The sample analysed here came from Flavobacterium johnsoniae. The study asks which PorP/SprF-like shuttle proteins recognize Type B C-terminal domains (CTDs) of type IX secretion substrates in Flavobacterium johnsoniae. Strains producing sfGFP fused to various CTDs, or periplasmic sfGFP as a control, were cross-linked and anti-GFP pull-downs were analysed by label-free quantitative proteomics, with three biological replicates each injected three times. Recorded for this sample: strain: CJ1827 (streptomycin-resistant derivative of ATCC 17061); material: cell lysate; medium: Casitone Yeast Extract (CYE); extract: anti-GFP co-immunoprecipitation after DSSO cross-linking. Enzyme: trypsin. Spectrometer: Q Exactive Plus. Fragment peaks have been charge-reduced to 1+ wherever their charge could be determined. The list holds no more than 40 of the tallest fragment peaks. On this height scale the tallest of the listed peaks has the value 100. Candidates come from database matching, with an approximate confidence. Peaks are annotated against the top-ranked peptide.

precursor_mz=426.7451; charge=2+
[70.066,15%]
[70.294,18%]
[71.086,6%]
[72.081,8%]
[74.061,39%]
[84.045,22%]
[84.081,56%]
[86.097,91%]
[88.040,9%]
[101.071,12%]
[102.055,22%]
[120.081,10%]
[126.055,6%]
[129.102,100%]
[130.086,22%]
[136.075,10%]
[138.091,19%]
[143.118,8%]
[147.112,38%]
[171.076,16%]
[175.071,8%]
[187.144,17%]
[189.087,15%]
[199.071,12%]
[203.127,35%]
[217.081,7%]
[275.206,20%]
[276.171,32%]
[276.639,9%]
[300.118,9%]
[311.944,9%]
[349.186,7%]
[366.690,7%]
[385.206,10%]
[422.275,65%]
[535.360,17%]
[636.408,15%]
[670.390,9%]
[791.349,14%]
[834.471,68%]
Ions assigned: y1 147.112 | y2 275.206 | y3 422.275 | y4 535.360 | y5 636.408 | b2 217.081 | y1-H2O 129.102 | y1-NH3 130.086 | b2-H2O 199.071 | b3-H2O 300.118 | a1 102.055 | a2 189.087 | immonium T 74.061 | immonium E-H2O 84.045 | immonium K-NH3 84.081 | immonium L/I 86.097 | immonium F 120.081
Sequence: ESTIFKK, secure
PTMs: none
Molecular formula: C39H65N9O12
Calculated mass: 851.4753 Da
Precursor mass error: +0.4 ppm
Explained intensity: 61%
Order not shown by the fragments: E1-S2